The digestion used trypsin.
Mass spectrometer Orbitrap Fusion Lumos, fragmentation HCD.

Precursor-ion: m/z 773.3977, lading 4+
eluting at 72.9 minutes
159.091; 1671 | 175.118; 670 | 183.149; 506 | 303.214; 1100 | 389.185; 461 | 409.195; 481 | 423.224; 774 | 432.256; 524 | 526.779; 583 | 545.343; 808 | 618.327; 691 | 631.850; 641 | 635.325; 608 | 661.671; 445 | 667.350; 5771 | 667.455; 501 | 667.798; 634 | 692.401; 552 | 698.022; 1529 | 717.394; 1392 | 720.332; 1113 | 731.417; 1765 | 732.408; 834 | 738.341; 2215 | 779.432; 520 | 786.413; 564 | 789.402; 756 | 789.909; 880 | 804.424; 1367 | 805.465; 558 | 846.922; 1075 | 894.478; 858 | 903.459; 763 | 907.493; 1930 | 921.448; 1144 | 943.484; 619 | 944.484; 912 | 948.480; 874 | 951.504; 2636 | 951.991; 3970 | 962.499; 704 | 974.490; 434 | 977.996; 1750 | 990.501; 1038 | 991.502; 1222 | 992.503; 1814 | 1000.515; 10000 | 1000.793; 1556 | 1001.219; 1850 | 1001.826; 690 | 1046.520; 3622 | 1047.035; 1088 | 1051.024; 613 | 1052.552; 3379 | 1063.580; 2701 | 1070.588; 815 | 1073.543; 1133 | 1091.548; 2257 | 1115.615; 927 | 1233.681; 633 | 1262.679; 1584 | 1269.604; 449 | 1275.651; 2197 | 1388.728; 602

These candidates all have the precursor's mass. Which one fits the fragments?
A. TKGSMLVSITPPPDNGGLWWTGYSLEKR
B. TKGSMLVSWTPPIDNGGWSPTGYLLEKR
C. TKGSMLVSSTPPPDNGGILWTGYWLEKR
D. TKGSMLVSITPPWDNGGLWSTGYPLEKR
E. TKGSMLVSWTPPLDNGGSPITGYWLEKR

Option E, TKGSMLVSWTPPLDNGGSPITGYWLEKR. Matches among the b and y ions: 8 for A, 16 for B, 13 for C, 11 for D and 23 for E.

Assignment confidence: 0.99
Peak labels: 159.091: imm(W) | 175.118: y1 | 303.214: y2 | 389.185: internal-GSML | 423.224: internal-PPLD | 432.256: y3 | 526.779: y8 2+ | 545.343: y4 | 618.327: b6 | 631.850: y10 2+ | 667.350: y18 3+ | 717.394: b7 | 731.417: y5 | 786.413: b8-H2O | 789.402: y14 2+ | 789.909: y14 2+ M+1 | 804.424: b8 | 846.922: y15 2+ | 894.478: y6 | 903.459: y16 2+ | 943.484: y17-NH3 2+ | 951.504: y7 | 951.991: y17 2+ | 990.501: b9 | 991.502: y18-H2O 2+ | 1000.515: y18 2+ | 1051.024: y19 2+ | 1052.552: y8 | 1073.543: b10-H2O | 1091.548: b10 | 1262.679: y10 | 1388.728: y12-H2O